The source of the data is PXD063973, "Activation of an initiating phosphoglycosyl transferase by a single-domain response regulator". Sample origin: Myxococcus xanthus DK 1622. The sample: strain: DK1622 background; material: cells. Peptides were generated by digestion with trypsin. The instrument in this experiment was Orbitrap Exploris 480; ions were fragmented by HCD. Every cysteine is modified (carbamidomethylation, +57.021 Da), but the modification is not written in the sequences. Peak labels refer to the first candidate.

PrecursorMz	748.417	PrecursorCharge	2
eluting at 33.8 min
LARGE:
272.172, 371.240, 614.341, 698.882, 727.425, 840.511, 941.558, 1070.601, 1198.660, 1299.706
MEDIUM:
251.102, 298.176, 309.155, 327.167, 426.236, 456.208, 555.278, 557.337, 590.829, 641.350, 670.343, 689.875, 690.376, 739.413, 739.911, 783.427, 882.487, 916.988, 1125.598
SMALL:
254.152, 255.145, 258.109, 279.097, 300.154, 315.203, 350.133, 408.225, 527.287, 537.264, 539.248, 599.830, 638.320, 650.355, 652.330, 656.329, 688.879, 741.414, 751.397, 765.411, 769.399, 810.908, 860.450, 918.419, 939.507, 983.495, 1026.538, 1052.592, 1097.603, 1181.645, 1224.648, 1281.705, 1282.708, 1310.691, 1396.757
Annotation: 272.17: y2, 371.24: y3, 614.34: y5, 727.43: y6, 840.51: y7, 941.56: y8, 1070.60: y9, 1198.66: y10, 599.83: y10^2, 1299.71: y11, 650.36: y11^2, 1396.76: y12, 698.88: y12^2, 298.18: b3, 426.24: b4, 555.28: b5, 656.33: b6, 882.49: b8, 939.51: b9, 1125.60: b10, 255.15: y2-NH3, 1052.59: y9-H2O, 527.29: y9-NH3^2, 590.83: y10-H2O^2, 1281.71: y11-H2O, 641.35: y11-H2O^2, 689.88: y12-H2O^2, 690.38: y12-NH3^2, 408.23: b4-H2O, 537.26: b5-H2O, 638.32: b6-H2O, 751.40: b7-H2O, 1097.60: a10, 739.41: parent-H2O^2, 739.91: parent-NH3^2, 258.11: internal QE, 309.16: internal PTQ-H2O, 327.17: internal PTQ, 456.21: internal PTQE, 670.34: internal PTQETL, 1282.71: y11-H2O M+1
Candidate peptides:
1) VPTQETLLGWVPR	99%
PTMs: none
Monoisotopic mass: 1494.8195 Da
Share of listed intensity explained: 85%
Bond coverage: 11 of 12
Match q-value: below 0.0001
Observed mass: 1494.819 Da